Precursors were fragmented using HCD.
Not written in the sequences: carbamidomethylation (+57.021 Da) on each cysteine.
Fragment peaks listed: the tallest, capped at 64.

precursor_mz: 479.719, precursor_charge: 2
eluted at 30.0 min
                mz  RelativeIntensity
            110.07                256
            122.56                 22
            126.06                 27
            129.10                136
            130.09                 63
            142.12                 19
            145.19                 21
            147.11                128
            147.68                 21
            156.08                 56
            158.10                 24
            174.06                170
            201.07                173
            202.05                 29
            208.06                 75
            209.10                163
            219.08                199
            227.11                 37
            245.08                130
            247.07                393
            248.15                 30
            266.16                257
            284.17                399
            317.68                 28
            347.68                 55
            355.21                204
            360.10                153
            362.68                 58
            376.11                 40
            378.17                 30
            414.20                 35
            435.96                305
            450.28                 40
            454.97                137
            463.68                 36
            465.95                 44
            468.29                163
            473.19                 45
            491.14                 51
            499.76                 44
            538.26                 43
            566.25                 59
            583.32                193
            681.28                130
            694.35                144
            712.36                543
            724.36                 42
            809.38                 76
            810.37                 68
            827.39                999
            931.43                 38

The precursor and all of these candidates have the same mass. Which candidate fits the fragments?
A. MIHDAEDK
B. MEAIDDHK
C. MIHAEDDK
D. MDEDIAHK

MDEDIAHK, candidate D. b and y ions with a match: 3 for A, 4 for B, 4 for C and 11 for D.

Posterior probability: 0.99
Assignments: 147.11 -> y1, 284.17 -> y2, 355.21 -> y3, 468.29 -> y4, 583.32 -> y5, 712.36 -> y6, 827.39 -> y7, 414.20 -> y7^2+, 247.07 -> b2, 376.11 -> b3, 491.14 -> b4, 129.10 -> y1-H2O, 130.09 -> y1-NH3, 266.16 -> y2-H2O, 450.28 -> y4-H2O, 694.35 -> y6-H2O, 347.68 -> y6-H2O^2+, 809.38 -> y7-H2O, 810.37 -> y7-NH3, 219.08 -> a2, 209.10 -> int(AH), 245.08 -> int(DE), 360.10 -> int(DED), 473.19 -> int(DEDI), 110.07 -> immonium H